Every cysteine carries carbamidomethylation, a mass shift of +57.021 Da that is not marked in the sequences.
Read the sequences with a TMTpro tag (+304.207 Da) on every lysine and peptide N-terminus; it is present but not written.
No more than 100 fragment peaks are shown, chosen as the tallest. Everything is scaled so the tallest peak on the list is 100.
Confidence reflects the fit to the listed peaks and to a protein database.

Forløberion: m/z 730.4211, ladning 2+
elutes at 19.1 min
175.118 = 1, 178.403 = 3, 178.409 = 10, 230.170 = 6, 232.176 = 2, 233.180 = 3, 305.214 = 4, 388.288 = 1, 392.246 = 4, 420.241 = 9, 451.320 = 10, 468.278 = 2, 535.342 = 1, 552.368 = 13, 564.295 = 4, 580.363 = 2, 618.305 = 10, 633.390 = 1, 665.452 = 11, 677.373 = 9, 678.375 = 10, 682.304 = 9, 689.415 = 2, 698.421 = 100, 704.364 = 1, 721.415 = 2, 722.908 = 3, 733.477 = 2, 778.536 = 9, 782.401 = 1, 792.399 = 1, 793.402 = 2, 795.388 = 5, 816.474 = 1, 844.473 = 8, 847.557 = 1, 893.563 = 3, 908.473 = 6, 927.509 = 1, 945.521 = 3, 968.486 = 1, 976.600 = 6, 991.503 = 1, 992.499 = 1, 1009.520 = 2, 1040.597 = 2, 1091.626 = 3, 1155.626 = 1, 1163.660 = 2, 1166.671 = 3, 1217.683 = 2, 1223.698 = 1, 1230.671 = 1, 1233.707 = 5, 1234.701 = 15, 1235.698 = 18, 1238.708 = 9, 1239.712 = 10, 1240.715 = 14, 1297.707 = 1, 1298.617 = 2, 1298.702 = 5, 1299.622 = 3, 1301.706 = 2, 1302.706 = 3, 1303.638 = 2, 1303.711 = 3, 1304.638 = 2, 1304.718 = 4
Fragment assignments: 451.320 = y1 | 552.368 = y2 | 665.452 = y3 | 778.536 = y4 | 893.563 = y5 | 1040.597 = y6 | 420.241 = b1 | 682.304 = b3 | 795.388 = b4 | 908.473 = b5 | 1009.520 = b6 | 535.342 = y2-NH3 | 976.600 = y6-CH4SO | 618.305 = b3-CH4SO | 844.473 = b5-CH4SO | 945.521 = b6-CH4SO | 991.503 = b6-H2O | 392.246 = a1 | 698.421 = parent-CH4SO^2 | 721.415 = parent-H2O^2 | 305.214 = whole tag | 992.499 = b6-H2O iso1
Likeliest peptide: DM[Oxidation]DIITK
Certainty: 0.99
Modified residues: oxidation on M2
Monoisotopic mass: 1458.8249 Da
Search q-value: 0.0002
Source protein: Pre-mRNA-splicing factor 18 (PRPF18, Q99633)
Residues: 184-190
Residues whose order the peaks leave open: none

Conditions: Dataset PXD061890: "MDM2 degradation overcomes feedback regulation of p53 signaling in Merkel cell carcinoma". The sample is from Homo sapiens. The peptides come from proteins digested with trypsin. Measured on Orbitrap Fusion Lumos (HCD).